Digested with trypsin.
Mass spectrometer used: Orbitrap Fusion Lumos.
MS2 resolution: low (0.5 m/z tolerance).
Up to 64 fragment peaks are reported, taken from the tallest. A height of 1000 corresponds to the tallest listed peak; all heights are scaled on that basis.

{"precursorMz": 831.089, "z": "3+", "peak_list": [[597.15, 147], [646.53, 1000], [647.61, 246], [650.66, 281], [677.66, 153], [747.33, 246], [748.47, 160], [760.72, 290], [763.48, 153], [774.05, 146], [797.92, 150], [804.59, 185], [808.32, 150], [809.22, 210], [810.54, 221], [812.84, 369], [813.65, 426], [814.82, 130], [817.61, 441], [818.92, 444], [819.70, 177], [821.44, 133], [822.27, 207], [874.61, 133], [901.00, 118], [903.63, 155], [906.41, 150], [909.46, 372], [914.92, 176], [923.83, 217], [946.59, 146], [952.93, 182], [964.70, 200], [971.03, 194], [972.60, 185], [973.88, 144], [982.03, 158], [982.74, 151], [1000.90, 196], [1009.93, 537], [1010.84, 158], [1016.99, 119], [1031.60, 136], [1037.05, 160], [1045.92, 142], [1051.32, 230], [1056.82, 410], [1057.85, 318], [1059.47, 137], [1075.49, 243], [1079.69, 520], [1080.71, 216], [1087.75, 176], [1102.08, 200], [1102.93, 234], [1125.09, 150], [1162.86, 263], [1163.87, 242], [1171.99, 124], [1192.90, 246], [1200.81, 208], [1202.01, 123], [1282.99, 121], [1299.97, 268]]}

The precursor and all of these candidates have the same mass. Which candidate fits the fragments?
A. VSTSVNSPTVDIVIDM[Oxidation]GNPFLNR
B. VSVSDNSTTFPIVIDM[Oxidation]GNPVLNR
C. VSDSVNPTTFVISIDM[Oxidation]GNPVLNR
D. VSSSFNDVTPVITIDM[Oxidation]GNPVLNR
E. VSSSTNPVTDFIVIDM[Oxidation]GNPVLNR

A: VSTSVNSPTVDIVIDM[Oxidation]GNPFLNR.

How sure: high, 99%
Assignments:
y5 646.53
y18++ 1009.93
y9 1079.69
y7 817.61
y16++ 909.46
y6 or y13++ 760.72
b13++ 650.66
b13 1299.97
y10 1192.90
y5 iso1 647.61
y20++ 1102.93
b18++ 923.83
y9 iso1 1080.71
b12 1200.81
y8 964.70
y17++ 952.93
b11 1087.75
b20++ 1045.92
y19++ 1059.47
b12 iso1 1202.01